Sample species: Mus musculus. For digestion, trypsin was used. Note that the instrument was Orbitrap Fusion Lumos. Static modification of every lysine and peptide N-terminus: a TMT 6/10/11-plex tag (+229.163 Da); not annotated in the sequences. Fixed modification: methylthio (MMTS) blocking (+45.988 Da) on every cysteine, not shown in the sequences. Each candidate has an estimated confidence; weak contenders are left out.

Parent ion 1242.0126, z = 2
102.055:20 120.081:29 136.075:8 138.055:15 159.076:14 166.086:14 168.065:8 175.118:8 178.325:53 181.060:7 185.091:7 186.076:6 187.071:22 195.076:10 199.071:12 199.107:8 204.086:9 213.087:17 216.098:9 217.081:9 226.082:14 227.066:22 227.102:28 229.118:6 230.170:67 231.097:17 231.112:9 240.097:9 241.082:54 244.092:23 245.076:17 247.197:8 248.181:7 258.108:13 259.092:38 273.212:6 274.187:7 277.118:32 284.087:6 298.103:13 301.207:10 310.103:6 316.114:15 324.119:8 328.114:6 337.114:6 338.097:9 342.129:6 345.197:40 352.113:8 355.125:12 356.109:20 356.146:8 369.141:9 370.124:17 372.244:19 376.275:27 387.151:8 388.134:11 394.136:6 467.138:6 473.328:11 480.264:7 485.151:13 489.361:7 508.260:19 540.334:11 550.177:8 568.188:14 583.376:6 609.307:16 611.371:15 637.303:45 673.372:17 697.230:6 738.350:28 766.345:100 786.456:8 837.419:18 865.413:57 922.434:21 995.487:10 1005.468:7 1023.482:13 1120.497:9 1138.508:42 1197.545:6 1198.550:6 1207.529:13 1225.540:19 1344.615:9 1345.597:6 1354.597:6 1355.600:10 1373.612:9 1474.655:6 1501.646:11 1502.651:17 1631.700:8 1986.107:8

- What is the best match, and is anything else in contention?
  DYEEVGTDSFEEENEGEEF (99%)

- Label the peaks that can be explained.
  - 102.055: imm(E)
- 120.081: imm(F)
- 136.075: imm(Y)
- 166.086: y1+
- 230.170: intact tag
- 277.118: y2-H2O+
- 298.103: int EGE-H2O
- 316.114: int EGE
- 345.197: b1+
- 370.124: int EEE-H2O
- 388.134: int EEE
- 480.264: a2+
- 508.260: b2+
- 609.307: a3+
- 637.303: b3+
- 738.350: a4+
- 766.345: b4+
- 837.419: a5+
- 865.413: b5+
- 922.434: b6+
- 995.487: a7+
- 1005.468: b7-H2O+
- 1023.482: b7+
- 1120.497: b8-H2O+
- 1138.508: b8+
- 1197.545: a9+
- 1198.550: a9+ 13C
- 1207.529: b9-H2O+
- 1225.540: b9+
- 1354.597: b10-H2O+
- 1501.646: b11+
- 1502.651: b11+ 13C

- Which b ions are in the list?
  b1, b2, b3, b4, b5, b6, b7, b8, b9 and b11.

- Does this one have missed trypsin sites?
  No, none.

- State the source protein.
  Tubulin alpha-8 chain (Tuba8, Q9JJZ2), residues 431 to 449.